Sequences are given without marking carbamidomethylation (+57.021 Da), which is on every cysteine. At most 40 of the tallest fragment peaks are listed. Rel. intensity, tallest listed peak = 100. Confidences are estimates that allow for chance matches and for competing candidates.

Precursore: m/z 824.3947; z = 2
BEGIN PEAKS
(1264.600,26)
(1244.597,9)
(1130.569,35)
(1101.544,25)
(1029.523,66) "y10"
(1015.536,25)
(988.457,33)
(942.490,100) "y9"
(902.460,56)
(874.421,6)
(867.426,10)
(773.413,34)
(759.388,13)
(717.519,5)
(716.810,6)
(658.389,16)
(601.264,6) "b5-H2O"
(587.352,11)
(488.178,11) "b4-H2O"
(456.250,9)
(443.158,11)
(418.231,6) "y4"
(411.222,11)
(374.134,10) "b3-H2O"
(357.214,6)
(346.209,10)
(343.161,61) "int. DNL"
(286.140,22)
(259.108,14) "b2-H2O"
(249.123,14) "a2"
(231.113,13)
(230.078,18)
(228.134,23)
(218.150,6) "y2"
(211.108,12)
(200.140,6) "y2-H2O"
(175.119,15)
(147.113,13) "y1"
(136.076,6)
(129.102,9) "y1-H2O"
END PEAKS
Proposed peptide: EFDNLSPGEQLEAAK, probability 90%
Molecular formula: C71H110N18O27
Mass error: -2.4 ppm
Intensity explained: 41%
Bond coverage: 5 of 14
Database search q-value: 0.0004
Protein: Calcium-transporting ATPase (SMACR_04583, A0A8S8ZYZ3)
Organism: Sordaria macrospora
Neutral mass: 1646.775 Da

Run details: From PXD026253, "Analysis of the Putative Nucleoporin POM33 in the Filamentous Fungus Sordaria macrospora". The sample was prepared from Sordaria macrospora. Sample conditions: material: mycelium; medium: biomalt maize medium (BMM), liquid; time: 3 days growth; extract: anti-TagRFP-T pulldown, in-gel tryptic digest. Digestion protease: trypsin. The measurements were made on Q Exactive HF. Fragment peaks have been charge-reduced to 1+ wherever their charge could be determined.